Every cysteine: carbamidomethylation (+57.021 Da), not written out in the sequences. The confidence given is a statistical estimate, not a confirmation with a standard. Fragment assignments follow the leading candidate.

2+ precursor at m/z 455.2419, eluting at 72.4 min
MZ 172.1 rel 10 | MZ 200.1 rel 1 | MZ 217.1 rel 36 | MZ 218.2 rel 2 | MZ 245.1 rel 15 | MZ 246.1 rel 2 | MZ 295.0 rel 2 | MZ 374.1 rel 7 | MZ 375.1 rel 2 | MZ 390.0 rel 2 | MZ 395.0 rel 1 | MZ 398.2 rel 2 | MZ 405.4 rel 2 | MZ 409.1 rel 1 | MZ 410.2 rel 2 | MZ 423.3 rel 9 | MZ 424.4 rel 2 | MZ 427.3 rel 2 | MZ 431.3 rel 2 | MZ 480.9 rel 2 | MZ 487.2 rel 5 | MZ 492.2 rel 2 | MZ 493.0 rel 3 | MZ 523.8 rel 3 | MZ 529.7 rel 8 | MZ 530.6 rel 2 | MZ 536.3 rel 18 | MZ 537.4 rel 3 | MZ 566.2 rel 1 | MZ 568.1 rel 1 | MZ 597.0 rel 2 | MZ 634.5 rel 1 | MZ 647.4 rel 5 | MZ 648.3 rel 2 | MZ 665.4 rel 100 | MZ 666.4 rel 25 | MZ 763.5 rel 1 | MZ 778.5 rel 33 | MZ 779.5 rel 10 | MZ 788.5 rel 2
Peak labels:
423.3: y3 +FEK
536.3: y4 +I
665.4: y5 +E
778.5: y6 +L
390.0: y6++
245.1: b2 +ML
374.1: b3 +E
487.2: b4 +I
647.4: y5-H2O
217.1: a2
375.1: b3 isotope
424.4: y3 isotope
537.4: y4 isotope
666.4: y5 isotope
779.5: y6 isotope
First choice: MLEIFEK, 99%
Mods: none; Calculated monoisotopic mass: 908.4677 Da; Precursor mass error: +1.7 ppm; Explained intensity: 82%; Backbone bonds with an ion: 4 of 6; Source protein: Glutamate--tRNA ligase (gltX, Q601G1); Taxon: Mesomycoplasma hyopneumoniae; Measured neutral mass: 908.469 Da

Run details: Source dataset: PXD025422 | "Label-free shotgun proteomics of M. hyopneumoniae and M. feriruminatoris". Species listed for the study: Mesomycoplasma hyopneumoniae 232 and Mycoplasma feriruminatoris. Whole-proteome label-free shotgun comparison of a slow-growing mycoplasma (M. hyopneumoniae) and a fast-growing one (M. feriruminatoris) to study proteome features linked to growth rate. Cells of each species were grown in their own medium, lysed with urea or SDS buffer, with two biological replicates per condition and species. Recorded for this sample: strain: 232; material: cells; medium: Hayflick medium without glucose with 0.5% sodium pyruvate; time: 48 h growth. Protein digestion was performed with trypsin. MS instrument: LTQ Orbitrap Velos | fragmentation: CID. Fragment tolerance: 0.5 m/z.